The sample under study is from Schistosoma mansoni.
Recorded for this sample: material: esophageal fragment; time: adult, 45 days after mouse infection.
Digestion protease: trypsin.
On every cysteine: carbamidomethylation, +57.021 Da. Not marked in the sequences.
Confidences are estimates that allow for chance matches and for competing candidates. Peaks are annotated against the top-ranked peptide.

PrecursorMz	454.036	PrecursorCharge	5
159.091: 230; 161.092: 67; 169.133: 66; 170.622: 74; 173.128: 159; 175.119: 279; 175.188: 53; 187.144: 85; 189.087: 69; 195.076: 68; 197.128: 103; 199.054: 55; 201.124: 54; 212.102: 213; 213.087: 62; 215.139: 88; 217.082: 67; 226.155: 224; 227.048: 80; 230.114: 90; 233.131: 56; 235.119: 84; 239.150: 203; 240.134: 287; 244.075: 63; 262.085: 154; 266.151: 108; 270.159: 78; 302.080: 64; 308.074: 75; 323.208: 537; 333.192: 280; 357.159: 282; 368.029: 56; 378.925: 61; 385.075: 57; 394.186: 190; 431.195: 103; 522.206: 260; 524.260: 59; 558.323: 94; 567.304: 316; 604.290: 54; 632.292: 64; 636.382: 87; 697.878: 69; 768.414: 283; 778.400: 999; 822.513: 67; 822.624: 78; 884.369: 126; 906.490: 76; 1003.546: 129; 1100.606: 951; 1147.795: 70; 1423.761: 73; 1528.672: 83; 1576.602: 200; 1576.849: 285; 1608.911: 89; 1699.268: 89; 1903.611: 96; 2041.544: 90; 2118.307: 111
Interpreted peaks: 333.19 [y2 +WK]; 567.30 [y4 +PH]; 778.40 [y6 +PN]; 906.49 [y7 +K]; 1003.55 [y8 +P]; 1100.61 [y9 +P]; 215.14 [b2 +IT]; 522.21 [b4 +CM[Oxidation]]; 197.13 [b2-H2O]; 357.16 [b3-H2O]; 187.14 [a2]; 323.21 [internal KPP]; 632.29 [internal PNPHW]; 159.09 [imm. W]
Sequences that fit:
1. ITCM[Oxidation]LSSTQKPPKPNPHWK - 90%
Modifications: oxidation on M4
Formula: C100H160N28O28S2
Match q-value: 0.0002
Protein: Rab GTPase domain-containing protein (A0A3Q0KDD7)
Residues: 31-49
Organism: Schistosoma mansoni
Neutral mass: 2265.144 Da